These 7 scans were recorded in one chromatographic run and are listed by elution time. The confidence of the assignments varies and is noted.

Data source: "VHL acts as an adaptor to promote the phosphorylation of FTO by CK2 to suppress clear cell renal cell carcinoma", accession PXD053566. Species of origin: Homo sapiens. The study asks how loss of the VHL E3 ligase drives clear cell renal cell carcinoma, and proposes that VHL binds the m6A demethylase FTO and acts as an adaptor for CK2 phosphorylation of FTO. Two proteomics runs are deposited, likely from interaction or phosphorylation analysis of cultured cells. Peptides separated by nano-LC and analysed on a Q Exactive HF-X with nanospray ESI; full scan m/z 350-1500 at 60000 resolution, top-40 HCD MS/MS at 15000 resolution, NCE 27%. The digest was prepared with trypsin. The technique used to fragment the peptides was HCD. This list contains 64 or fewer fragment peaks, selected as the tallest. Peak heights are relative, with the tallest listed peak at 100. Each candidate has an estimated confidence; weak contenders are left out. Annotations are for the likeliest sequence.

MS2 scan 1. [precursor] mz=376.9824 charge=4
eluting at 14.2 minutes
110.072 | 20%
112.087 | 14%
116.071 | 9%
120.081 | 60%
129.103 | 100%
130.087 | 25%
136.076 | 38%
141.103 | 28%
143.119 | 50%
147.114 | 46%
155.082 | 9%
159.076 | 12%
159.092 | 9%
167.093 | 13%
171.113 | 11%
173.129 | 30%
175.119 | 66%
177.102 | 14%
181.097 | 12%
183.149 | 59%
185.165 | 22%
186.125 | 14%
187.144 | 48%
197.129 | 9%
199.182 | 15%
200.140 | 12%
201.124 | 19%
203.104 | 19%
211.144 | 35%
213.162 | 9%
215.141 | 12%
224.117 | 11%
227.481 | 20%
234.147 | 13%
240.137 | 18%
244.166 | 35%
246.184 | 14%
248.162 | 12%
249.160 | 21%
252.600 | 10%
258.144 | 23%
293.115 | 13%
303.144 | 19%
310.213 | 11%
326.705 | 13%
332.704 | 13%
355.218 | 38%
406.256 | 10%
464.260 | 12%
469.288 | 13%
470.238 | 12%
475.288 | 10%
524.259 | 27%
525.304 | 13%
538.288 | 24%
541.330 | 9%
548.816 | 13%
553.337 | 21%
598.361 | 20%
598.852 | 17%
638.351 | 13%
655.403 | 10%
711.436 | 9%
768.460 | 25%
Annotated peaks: 129.10 y(1)-H2O, 147.11 y(1), 244.17 y(2), 768.46 y(6), 130.09 y(1)-NH3, 598.36 y(10)^2, 548.82 y(9)^2, 469.29 y(12)^3, 310.21 b(3), 197.13 b(2)
ID: VPLVAEKPLKE[Carbamidomethyl]PK - 25% / VPLVAE[Carbamidomethyl]KPLKEPK - 10%
The fragments leave the site open.
Measured neutral mass: 1503.900 Da

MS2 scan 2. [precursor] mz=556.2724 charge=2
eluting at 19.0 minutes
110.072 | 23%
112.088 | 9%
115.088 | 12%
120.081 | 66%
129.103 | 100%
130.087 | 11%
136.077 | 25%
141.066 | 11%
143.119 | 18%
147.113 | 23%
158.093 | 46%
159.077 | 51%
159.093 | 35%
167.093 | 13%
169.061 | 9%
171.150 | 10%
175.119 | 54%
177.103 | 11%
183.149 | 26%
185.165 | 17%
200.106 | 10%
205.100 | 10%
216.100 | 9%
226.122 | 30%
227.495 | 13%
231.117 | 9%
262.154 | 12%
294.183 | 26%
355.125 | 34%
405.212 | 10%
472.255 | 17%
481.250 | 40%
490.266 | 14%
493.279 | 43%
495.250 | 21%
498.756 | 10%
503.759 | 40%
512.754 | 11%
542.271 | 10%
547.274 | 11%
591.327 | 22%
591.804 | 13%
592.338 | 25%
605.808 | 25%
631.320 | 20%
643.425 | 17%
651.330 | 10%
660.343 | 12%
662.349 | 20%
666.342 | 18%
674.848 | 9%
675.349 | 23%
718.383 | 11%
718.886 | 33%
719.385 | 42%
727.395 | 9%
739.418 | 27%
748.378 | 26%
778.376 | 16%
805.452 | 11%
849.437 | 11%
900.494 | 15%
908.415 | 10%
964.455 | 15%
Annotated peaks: 129.10 y(1)-H2O, 120.08 F immonium, 159.08 a(2), 493.28 y(4), 355.13 b(3)-H2O, 739.42 y(6), 294.18 y(2), 147.11 y(1), 130.09 y(1)-NH3, 547.27 prec-H2O^2, 405.21 y(3)-NH3, 169.06 b(2)-H2O
ID: EGE[Carbamidomethyl]FVAQFK - 65% / E[Carbamidomethyl]GEFVAQFK - 10%
The fragments leave the site open.
Measured neutral mass: 1110.530 Da

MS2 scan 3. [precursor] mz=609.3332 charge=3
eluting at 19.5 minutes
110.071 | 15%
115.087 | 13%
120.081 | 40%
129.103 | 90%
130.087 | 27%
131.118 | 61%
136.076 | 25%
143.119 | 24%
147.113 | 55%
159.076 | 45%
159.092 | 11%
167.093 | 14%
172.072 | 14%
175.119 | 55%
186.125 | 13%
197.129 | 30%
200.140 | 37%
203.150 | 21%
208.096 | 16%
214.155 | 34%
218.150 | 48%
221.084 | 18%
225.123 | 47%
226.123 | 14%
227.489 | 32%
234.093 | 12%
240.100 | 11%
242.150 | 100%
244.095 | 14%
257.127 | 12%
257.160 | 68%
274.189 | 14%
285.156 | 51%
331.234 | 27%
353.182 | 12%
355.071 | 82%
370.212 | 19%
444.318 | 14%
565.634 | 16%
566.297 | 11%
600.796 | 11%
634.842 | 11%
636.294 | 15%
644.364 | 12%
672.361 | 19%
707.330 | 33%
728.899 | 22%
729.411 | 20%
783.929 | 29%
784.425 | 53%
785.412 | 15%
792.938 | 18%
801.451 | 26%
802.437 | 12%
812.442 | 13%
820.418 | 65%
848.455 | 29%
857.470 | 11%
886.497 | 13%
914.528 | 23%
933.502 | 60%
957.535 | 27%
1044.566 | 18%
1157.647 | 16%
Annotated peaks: 242.15 b(2), 129.10 y(1)-H2O, 147.11 y(1), 784.43 y(7)-NH3, 218.15 y(2), 225.12 b(2)-NH3, 200.14 y(2)-H2O, 214.16 a(2), 848.46 y(14)-NH3^2, 783.93 y(13)-H2O^2, 130.09 y(1)-NH3, 331.23 y(3), 801.45 y(7), 914.53 y(8), 728.90 y(12)^2, 672.36 y(11)^2, 370.21 b(3), 792.94 y(13)^2, 1157.65 y(10), 444.32 y(4), 353.18 b(3)-NH3
ID: LQQLE[Carbamidomethyl]DKLNNELLAK - 70% / LQQLED[Carbamidomethyl]KLNNELLAK - 20%
The fragments leave the site open.
Measured neutral mass: 1824.978 Da

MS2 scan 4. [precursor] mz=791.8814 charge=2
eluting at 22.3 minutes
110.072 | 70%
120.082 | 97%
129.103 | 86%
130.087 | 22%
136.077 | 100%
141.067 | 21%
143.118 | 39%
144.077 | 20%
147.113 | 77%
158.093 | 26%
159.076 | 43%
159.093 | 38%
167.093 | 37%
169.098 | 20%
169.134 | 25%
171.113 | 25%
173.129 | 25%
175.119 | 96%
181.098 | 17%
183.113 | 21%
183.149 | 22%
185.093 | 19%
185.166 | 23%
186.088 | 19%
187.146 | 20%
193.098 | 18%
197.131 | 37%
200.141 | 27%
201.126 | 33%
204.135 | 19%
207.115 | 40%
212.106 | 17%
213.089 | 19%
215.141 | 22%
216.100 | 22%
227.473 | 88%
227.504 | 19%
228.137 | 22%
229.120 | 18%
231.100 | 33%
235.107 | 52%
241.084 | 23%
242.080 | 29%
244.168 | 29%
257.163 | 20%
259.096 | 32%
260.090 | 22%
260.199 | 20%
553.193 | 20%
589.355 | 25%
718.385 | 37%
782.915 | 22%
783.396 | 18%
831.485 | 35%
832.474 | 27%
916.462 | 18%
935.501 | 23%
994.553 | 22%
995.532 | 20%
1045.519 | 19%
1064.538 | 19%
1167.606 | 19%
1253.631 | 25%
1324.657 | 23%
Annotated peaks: 136.08 Y immonium, 129.10 y(1)-H2O, 147.11 y(1), 718.39 y(6), 831.49 y(7), 231.10 a(2), 259.10 b(2), 589.36 y(5), 1253.63 y(10), 1324.66 y(11), 241.08 b(2)-H2O, 130.09 y(1)-NH3, 994.55 y(8), 260.20 y(2)
ID: EEASD[Carbamidomethyl]YLELDTIK - 70%
Measured neutral mass: 1581.748 Da

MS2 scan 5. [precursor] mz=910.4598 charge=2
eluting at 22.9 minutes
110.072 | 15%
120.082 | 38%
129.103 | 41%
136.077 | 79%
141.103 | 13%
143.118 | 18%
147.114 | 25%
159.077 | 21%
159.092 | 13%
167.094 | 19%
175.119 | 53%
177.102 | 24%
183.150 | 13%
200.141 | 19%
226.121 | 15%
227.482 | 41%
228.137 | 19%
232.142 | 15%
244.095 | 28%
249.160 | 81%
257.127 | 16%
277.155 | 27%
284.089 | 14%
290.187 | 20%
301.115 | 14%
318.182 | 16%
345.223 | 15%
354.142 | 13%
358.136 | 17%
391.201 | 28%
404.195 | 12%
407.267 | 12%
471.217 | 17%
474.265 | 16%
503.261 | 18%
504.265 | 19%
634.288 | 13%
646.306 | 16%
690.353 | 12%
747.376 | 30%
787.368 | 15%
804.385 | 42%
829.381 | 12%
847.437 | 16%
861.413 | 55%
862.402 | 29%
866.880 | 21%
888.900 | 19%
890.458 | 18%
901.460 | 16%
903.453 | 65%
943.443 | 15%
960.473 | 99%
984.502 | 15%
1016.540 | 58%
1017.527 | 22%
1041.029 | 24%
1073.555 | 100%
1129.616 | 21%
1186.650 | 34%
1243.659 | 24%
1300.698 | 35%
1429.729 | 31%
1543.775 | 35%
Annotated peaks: 1073.56 b(9), 960.47 y(8), 249.16 a(2), 136.08 Y immonium, 861.41 y(7), 175.12 y(1), 1300.70 y(11), 1543.78 y(13), 1186.65 y(10), 1429.73 y(12), 747.38 b(6), 391.20 b(3), 244.10 int(NE), 277.16 b(2), 228.14 int(IN), 200.14 int(IN-CO), 358.14 int(NEN), 901.46 prec-H2O^2, 474.27 y(4), 646.31 y(5), 943.44 y(8)-NH3, 345.22 y(3), 232.14 y(2), 634.29 b(5)
ID: YINENLIVNTD[Carbamidomethyl]ELGR - 45%
Measured neutral mass: 1818.905 Da

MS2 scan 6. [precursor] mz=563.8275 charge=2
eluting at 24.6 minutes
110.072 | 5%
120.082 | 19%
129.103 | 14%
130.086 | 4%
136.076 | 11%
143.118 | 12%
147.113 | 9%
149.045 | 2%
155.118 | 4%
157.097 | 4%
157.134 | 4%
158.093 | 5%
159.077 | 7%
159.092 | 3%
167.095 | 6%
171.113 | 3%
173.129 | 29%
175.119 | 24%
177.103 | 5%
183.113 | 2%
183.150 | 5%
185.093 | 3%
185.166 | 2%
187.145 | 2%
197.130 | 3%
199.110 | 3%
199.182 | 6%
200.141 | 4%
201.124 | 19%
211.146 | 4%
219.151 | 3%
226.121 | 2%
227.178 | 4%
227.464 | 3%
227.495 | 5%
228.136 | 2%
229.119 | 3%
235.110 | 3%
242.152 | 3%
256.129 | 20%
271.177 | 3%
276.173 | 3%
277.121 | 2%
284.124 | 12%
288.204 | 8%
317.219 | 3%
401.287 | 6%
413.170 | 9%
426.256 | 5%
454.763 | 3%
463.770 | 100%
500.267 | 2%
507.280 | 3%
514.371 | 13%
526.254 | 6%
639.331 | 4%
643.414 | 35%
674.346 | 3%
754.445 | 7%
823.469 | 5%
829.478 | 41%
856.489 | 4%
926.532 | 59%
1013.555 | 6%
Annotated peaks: 463.77 y(7)^2, 926.53 y(7), 829.48 y(6), 643.41 y(5), 173.13 a(2), 175.12 y(1), 256.13 int(PE[Carbamidomethyl]-CO), 201.12 b(2), 514.37 y(4), 284.12 int(PE[Carbamidomethyl]), 413.17 int(PE[Carbamidomethyl]E), 288.20 y(2), 1013.56 y(8), 401.29 y(3), 526.25 int(PE[Carbamidomethyl]EL), 158.09 y(1)-NH3, 639.33 int(PE[Carbamidomethyl]ELL), 157.10 int(SP-CO), 507.28 y(8)^2, 185.09 int(SP), 271.18 y(2)-NH3, 454.76 y(7)-H2O^2, 183.11 b(2)-H2O
ID: LSPE[Carbamidomethyl]ELLLR - 75%
Measured neutral mass: 1125.640 Da

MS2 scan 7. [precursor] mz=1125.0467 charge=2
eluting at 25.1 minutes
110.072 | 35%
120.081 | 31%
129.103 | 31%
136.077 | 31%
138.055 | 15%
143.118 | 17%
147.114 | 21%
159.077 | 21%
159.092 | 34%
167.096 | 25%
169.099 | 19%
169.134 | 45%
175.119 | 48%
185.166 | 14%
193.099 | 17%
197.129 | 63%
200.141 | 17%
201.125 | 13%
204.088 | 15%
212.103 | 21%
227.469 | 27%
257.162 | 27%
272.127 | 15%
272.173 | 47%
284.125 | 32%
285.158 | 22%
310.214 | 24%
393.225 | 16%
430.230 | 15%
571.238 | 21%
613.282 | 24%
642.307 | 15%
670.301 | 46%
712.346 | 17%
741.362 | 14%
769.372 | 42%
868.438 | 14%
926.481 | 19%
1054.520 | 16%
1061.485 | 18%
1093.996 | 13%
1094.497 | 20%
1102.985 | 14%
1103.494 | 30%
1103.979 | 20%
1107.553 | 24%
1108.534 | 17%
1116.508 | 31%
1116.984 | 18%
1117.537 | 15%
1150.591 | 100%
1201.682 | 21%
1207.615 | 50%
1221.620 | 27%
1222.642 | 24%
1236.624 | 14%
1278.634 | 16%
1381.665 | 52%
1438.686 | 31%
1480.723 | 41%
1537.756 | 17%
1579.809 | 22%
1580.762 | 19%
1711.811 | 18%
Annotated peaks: 1150.59 y(10), 197.13 b(2), 1381.67 y(12), 175.12 y(1), 670.30 b(6), 169.13 a(2), 769.37 b(7), 1480.72 y(13), 120.08 F immonium, 136.08 Y immonium, 1221.62 y(11), 1579.81 y(14), 571.24 int(PAD[Carbamidomethyl]TE), 393.23 y(3), 642.31 a(6), 868.44 b(8)
ID: VPAD[Carbamidomethyl]TEVVC[Carbamidomethyl]APPTAYIDFAR - 20% / VPADTE[Carbamidomethyl]VVC[Carbamidomethyl]APPTAYIDFAR - 15%
The fragments leave the site open.
Measured neutral mass: 2248.079 Da